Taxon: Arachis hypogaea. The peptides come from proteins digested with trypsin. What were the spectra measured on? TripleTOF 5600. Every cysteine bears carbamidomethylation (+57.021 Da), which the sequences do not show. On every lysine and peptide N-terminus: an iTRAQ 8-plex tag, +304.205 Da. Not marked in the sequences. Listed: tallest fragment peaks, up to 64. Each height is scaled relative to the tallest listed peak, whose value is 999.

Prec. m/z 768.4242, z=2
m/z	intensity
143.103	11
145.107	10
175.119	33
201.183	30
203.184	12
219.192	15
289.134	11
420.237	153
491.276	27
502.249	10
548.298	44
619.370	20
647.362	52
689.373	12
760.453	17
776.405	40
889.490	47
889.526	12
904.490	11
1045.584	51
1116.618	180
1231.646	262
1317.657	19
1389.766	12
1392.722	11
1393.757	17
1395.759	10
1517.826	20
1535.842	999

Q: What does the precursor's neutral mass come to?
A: Mass (neutral) 1534.834 Da, computed as (m/z − 1.00728) × 2.

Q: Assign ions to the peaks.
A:
ion	m/z
y1	175.119
y2-NH3	289.134
b1	420.237
b2	491.276
y4-NH3	502.249
b3	548.298
a4	619.370
b4	647.362
y6	689.373
b5	760.453
y7	776.405
y8	889.490
b7	904.490
y10	1045.584
y11	1116.618
p	1535.842

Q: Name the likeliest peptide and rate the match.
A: DAGVISGLNVMR
Conf.: secure, 99%

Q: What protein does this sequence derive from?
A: Heat shock cognate 70 kDa protein (Ahy_B03g068396, A0A445A9Y6), residues 172 to 183 (not unique: other genes encoding it, 1).

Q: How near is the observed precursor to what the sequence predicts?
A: The calculated m/z is 768.4295, so the error is -6.9 ppm.

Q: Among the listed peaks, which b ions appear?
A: b1, b2, b3, b4, b5 and b7.